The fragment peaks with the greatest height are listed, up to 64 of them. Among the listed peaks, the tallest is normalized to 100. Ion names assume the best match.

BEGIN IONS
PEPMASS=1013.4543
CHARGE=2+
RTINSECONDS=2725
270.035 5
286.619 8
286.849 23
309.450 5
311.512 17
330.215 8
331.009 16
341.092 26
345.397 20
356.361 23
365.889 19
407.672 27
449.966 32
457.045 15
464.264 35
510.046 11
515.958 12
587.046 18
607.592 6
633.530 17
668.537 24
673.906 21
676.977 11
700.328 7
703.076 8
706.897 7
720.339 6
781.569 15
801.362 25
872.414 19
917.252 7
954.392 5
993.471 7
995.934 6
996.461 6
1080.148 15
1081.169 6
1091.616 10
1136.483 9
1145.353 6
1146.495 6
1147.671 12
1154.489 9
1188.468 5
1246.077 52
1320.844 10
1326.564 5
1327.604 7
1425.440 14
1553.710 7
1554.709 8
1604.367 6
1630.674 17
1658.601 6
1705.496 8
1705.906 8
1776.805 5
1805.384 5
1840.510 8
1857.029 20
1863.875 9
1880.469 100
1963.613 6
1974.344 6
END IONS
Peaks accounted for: 700.328 = y7; 872.414 = y9; 954.392 = b9; 1154.489 = b11; 1326.564 = b13; 1553.710 = b16; 1136.483 = b11-H2O; 1554.709 = b16 isotope
Shortlist:
1) DLDHSDAEASITAGGIGFSY | about even

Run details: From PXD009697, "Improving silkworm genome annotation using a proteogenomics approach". Species of origin: Bombyx mori. Proteins were digested with trypsin. Which instrument? LTQ Orbitrap.